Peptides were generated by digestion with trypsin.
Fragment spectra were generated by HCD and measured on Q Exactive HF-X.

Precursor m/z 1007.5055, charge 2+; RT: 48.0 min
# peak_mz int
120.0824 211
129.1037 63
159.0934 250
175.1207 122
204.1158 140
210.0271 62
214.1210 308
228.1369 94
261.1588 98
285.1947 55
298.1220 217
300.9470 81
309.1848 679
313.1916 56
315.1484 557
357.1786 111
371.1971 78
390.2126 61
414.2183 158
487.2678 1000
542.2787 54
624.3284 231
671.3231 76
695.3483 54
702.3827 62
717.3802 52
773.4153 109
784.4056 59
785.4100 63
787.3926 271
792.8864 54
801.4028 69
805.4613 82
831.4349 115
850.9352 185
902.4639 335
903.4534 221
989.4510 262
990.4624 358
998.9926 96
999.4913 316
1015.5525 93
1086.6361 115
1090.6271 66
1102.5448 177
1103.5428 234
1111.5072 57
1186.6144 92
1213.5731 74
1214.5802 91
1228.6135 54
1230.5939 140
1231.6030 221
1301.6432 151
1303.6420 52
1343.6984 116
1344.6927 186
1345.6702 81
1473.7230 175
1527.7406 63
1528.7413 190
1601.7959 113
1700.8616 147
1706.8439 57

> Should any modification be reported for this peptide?
No, none to report.

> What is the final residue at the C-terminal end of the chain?
Arginine, i.e. R.

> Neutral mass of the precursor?
2012.996 Da, calculated as (m/z − 1.00728) × 2.

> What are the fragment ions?
- 175.1207: y1 +R
- 390.2126: y3 +SQ
- 487.2678: y4 +P
- 624.3284: y5 +H
- 787.3926: y6 +Y
- 989.4510: y8 +SD
- 1102.5448: y9 +L
- 1230.5939: y10 +Q
- 315.1484: b2 +WQ
- 414.2183: b3 +V
- 542.2787: b4 +Q
- 671.3231: b5 +E
- 784.4056: b6 +L
- 1527.7406: b12
- 1213.5731: y10-NH3
- 298.1220: b2-NH3
- 998.9926: parent-NH3(2+)
- 357.1786: int. VQE
- 371.1971: int. QEL
- 159.0934: W immonium
- 1103.5428: y9 13C
- 1214.5802: y10-NH3 13C

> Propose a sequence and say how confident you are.
WQVQELQLSDYHPSQR (confidence 99%)

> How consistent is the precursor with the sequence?
Theory gives m/z 1007.4925; the error is then +12.9 ppm.

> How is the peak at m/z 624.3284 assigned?
m/z 624.3284 is y5: the last 5 residues (HPSQR), charge 1+.